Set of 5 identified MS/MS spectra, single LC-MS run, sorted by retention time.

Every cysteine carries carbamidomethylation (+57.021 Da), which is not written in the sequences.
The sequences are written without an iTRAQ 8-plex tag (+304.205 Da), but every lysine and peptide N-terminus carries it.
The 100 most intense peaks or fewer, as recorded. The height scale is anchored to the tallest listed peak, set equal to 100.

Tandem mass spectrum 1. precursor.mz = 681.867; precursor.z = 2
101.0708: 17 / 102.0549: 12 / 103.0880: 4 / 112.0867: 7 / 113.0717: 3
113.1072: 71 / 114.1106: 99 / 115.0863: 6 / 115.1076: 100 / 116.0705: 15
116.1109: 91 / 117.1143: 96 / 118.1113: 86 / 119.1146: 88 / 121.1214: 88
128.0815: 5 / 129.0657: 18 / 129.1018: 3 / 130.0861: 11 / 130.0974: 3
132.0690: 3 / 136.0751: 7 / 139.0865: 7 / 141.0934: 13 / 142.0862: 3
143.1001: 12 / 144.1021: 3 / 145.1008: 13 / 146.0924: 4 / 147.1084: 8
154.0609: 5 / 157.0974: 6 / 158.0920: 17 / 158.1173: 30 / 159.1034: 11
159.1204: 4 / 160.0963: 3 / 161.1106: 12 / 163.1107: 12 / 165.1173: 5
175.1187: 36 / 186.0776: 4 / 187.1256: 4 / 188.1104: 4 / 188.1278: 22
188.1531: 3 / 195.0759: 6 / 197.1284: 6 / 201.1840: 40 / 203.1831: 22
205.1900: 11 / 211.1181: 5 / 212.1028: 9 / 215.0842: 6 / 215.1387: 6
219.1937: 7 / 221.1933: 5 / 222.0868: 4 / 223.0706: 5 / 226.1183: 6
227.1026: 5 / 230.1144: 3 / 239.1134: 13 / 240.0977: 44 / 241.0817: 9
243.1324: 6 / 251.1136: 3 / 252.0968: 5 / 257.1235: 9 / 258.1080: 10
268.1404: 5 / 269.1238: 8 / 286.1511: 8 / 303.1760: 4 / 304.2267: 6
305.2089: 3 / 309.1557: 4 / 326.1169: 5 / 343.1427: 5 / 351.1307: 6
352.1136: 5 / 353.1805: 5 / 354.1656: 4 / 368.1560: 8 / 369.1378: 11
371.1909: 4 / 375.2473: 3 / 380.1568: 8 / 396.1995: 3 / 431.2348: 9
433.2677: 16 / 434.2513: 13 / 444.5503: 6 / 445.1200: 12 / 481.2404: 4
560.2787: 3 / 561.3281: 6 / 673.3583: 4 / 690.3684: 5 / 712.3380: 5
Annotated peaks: 101.0708: imm(Q), 102.0549: imm(E), 112.0867: imm(R-NH3), 113.1072: reporter, 114.1106: reporter, 115.1076: reporter, 116.1109: reporter, 117.1143: reporter, 118.1113: reporter, 119.1146: reporter, 121.1214: reporter, 158.0920: y1-NH3, 175.1187: y1, 286.1511: y2-NH3, 303.1760: y2, 305.2089: intact tag, 431.2348: y3, 433.2677: b1, 560.2787: y4, 561.3281: b2, 673.3583: y5, 690.3684: b3
Best candidate: QQELEQQR [0.90]
Modifications: only the fixed ones
Neutral mass: 1361.719 Da

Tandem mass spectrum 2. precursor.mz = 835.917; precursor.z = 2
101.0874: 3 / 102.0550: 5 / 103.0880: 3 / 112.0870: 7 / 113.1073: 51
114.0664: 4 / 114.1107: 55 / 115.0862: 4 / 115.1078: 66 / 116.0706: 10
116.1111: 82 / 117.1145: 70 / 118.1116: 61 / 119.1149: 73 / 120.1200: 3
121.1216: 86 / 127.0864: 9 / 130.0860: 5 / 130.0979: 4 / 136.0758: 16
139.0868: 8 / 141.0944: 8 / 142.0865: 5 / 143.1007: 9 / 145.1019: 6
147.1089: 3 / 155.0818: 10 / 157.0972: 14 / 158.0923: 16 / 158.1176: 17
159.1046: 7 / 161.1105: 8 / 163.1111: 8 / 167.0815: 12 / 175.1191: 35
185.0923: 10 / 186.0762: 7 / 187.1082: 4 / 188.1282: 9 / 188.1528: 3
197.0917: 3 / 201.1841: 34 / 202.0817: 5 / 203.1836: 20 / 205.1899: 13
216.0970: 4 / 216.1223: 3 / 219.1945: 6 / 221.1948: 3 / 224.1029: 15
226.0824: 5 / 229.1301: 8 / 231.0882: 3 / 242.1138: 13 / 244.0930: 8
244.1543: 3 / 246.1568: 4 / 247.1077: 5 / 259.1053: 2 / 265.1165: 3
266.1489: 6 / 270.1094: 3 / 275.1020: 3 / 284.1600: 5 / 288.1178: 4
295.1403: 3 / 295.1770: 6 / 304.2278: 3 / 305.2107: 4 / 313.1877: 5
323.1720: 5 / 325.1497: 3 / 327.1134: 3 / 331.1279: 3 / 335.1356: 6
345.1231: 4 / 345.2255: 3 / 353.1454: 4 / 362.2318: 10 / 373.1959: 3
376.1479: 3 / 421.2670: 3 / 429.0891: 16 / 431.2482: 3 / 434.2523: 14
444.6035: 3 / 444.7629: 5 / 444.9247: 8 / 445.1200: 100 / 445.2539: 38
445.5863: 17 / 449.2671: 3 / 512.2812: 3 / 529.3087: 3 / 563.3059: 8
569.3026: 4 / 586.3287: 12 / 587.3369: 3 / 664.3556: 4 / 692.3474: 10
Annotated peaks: 102.0550: imm(E), 112.0870: imm(R-NH3), 113.1073: reporter, 114.1107: reporter, 115.1078: reporter, 116.1111: reporter, 117.1145: reporter, 118.1116: reporter, 119.1149: reporter, 120.1200: reporter, 121.1216: reporter, 136.0758: imm(Y), 158.0923: y1-NH3, 175.1191: y1, 229.1301: y2-NH3, 246.1568: y2, 305.2107: intact tag, 345.2255: y3, 362.2318: b1, 421.2670: a2, 431.2482: b2-H2O, 449.2671: b2, 512.2812: y5-NH3, 529.3087: y5, 563.3059: b3, 569.3026: y6-NH3, 586.3287: y6, 587.3369: y6+i, 664.3556: a4, 692.3474: b4
Best candidate: GSNEYTEGPSVAR [0.99]
Modifications: only the fixed ones
Neutral mass: 1669.819 Da

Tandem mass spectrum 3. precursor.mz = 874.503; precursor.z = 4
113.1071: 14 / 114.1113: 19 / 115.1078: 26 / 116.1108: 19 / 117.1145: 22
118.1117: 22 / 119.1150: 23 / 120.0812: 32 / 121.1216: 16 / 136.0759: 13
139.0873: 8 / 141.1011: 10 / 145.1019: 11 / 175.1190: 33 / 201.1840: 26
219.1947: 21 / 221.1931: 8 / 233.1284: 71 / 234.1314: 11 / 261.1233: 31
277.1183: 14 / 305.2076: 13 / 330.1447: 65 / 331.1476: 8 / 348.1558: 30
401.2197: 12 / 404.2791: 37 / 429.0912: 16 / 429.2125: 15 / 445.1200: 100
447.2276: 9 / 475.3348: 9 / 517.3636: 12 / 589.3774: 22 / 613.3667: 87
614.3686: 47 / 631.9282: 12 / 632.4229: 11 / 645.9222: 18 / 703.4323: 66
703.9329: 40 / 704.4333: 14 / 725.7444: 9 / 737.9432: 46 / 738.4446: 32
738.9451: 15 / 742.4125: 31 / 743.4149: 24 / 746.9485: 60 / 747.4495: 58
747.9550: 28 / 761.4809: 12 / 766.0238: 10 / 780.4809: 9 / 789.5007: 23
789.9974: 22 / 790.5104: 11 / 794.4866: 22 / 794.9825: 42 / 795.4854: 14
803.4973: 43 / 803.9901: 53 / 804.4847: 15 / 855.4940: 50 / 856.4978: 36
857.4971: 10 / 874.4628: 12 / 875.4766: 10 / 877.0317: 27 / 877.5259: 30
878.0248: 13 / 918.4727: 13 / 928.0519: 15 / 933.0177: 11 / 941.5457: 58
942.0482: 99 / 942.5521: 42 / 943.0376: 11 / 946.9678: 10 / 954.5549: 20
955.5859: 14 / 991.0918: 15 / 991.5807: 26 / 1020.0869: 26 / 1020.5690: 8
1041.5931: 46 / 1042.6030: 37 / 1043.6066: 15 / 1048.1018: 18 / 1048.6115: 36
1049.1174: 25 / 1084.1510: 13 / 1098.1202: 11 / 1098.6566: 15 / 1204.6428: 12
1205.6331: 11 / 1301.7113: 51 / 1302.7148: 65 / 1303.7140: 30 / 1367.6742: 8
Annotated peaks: 113.1071: reporter, 114.1113: reporter, 115.1078: reporter, 116.1108: reporter, 117.1145: reporter, 118.1117: reporter, 119.1150: reporter, 121.1216: reporter, 136.0759: imm(Y), 175.1190: y1, 233.1284: internal PY-CO, 234.1314: internal PY-CO+i, 261.1233: internal PY, 277.1183: internal FE, 305.2076: intact tag, 330.1447: internal PYS-H2O, 331.1476: internal PYS-H2O+i, 348.1558: internal PYS, 404.2791: b1, 447.2276: internal VPYS, 475.3348: b3²⁺, 517.3636: b2, 589.3774: b5²⁺, 613.3667: y5, 614.3686: y5+i, 645.9222: b6²⁺, 703.4323: b7²⁺, 703.9329: b7²⁺+i, 704.4333: b7²⁺+2i, 737.9432: b8-H2O²⁺, 738.4446: b8-H2O²⁺+i, 738.9451: b8-H2O²⁺+2i, 742.4125: y6, 743.4149: y6+i, 746.9485: b8²⁺, 747.4495: b8²⁺+i, 747.9550: b8²⁺+2i, 794.4866: b9-H2O²⁺, 794.9825: b9-NH3²⁺, 795.4854: b9-NH3²⁺+i, 803.4973: b9²⁺, 803.9901: b9²⁺+i, 804.4847: b9²⁺+2i, 855.4940: y7, 856.4978: y7+i, 857.4971: y7+2i, 877.0317: b10²⁺, 877.5259: b10²⁺+i, 878.0248: b10²⁺+2i, 941.5457: b11²⁺, 942.0482: b11²⁺+i, 942.5521: b11²⁺+2i, 954.5549: y8, 991.0918: b12²⁺, 991.5807: b12²⁺+i, 1041.5931: y9, 1042.6030: y9+i, 1043.6066: y9+2i, 1048.1018: b14²⁺, 1048.6115: b14²⁺+i, 1049.1174: b14²⁺+2i, 1204.6428: y10, 1205.6331: y10+i, 1301.7113: y11, 1302.7148: y11+i, 1303.7140: y11+2i
Best candidate: VLKNNIDSIFEVGGVPYSVLEPVLER [0.90]
Modifications: only the fixed ones
Neutral mass: 3493.983 Da

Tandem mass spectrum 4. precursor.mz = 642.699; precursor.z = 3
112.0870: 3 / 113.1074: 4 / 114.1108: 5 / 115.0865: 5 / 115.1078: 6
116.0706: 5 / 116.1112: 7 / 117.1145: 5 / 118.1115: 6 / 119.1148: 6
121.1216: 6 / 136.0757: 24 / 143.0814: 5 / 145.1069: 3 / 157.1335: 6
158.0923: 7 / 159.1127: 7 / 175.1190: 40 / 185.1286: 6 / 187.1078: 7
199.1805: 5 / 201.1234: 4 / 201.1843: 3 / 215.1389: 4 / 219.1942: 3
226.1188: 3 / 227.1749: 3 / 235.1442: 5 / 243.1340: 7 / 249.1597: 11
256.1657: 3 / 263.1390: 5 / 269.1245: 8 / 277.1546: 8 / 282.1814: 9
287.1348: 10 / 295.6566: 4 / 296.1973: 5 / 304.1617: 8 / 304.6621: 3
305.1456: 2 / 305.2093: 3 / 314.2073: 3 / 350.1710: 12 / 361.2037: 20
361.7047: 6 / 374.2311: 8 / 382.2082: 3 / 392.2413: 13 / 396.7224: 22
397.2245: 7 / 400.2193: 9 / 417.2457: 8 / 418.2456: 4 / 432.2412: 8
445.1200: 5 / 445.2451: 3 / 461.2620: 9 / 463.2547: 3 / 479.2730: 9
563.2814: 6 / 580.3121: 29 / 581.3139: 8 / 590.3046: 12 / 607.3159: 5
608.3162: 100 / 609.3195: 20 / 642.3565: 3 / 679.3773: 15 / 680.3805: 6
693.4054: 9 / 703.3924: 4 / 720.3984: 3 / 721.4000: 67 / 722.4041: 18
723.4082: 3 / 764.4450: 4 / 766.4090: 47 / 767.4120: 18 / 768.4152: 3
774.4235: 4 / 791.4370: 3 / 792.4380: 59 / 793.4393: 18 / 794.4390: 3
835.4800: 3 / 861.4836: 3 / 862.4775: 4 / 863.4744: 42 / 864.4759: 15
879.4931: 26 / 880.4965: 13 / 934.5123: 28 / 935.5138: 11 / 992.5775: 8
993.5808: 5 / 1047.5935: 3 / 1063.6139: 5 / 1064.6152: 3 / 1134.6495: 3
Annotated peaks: 112.0870: imm(R-NH3), 113.1074: reporter, 114.1108: reporter, 115.0865: internal AA-CO, 115.1078: reporter, 116.1112: reporter, 117.1145: reporter, 118.1115: reporter, 119.1148: reporter, 121.1216: reporter, 136.0757: imm(Y), 143.0814: internal AA, 157.1335: internal LA-CO, 158.0923: y1-NH3, 159.1127: internal SV-CO, 175.1190: y1, 185.1286: internal LA, 187.1078: internal SV, 199.1805: internal LL-CO, 201.1234: internal LS, 215.1389: internal EL-CO, 227.1749: internal LL, 235.1442: internal VY-CO, 243.1340: internal EL, 249.1597: internal YL-CO, 256.1657: internal LAA, 263.1390: internal VY, 277.1546: internal YL, 287.1348: y2-NH3, 296.1973: internal LLS-H2O, 304.1617: y2, 305.2093: intact tag, 314.2073: internal LLS, 350.1710: internal SVY, 392.2413: b1, 400.2193: y3-NH3, 417.2457: y3, 418.2456: y3+i, 461.2620: b2-H2O, 463.2547: internal LSVY, 479.2730: b2, 563.2814: y4-NH3, 580.3121: y4, 581.3139: y4+i, 590.3046: b3-H2O, 608.3162: b3, 609.3195: b3+i, 679.3773: y5, 680.3805: y5+i, 693.4054: a4, 703.3924: b4-H2O, 721.4000: b4, 722.4041: b4+i, 723.4082: b4+2i, 764.4450: a5, 766.4090: y6, 767.4120: y6+i, 768.4152: y6+2i, 774.4235: b5-H2O, 792.4380: b5, 793.4393: b5+i, 794.4390: b5+2i, 835.4800: a6, 861.4836: y7-H2O, 863.4744: b6, 864.4759: b6+i, 879.4931: y7, 880.4965: y7+i, 934.5123: b7, 935.5138: b7+i, 992.5775: y8, 993.5808: y8+i, 1047.5935: b8, 1063.6139: y9, 1064.6152: y9+i, 1134.6495: y10
Best candidate: SSELAAALLSVYLER [0.99]
Modifications: only the fixed ones
Neutral mass: 1925.075 Da

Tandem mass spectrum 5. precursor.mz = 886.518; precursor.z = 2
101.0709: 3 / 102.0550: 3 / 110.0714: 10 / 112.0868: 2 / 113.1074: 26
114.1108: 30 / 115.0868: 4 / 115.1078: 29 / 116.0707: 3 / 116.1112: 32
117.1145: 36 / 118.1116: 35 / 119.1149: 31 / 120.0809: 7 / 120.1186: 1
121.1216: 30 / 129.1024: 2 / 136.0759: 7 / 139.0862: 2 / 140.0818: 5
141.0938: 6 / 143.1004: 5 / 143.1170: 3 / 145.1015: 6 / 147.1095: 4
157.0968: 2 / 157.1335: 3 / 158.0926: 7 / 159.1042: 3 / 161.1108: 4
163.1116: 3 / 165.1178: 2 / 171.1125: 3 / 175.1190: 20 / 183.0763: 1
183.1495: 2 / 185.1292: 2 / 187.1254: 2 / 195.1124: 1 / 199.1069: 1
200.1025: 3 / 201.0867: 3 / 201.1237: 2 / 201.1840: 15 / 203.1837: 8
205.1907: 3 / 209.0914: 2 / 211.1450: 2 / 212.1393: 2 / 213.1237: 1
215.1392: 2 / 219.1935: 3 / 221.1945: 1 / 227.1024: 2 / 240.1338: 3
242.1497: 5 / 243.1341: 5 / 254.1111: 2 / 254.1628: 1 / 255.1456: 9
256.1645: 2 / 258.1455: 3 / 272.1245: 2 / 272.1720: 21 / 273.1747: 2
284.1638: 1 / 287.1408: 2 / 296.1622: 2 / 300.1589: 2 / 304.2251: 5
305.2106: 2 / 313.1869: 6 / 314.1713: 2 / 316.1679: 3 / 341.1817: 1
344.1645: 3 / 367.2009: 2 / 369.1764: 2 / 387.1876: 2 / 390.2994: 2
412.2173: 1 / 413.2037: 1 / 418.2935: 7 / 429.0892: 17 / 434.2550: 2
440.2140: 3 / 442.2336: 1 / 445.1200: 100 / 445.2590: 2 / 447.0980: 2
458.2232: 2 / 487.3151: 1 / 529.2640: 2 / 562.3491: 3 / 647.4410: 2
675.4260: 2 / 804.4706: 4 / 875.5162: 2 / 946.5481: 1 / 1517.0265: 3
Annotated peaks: 101.0709: imm(Q), 102.0550: imm(E), 112.0868: imm(R-NH3), 113.1074: reporter, 114.1108: reporter, 115.1078: reporter, 116.1112: reporter, 117.1145: reporter, 118.1116: reporter, 119.1149: reporter, 120.1186: reporter, 121.1216: reporter, 158.0926: y1-NH3, 175.1190: y1, 254.1628: y2-H2O, 255.1456: y2-NH3, 272.1720: y2, 273.1747: y2+i, 305.2106: intact tag, 390.2994: a1, 418.2935: b1, 487.3151: b2-H2O, 562.3491: b3, 647.4410: a4, 675.4260: b4, 804.4706: b5, 875.5162: b6, 946.5481: b7
Best candidate: LSGLEAALQALEPR [0.90]
Modifications: only the fixed ones
Neutral mass: 1771.021 Da

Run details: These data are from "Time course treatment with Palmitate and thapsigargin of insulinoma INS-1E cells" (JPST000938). The sample was obtained from Rattus rattus. The sample: material: INS-1E insulinoma cells; strain: INS-1E. The proteins had been digested by trypsin. Note that the data were acquired on LTQ Orbitrap Velos with HCD fragmentation.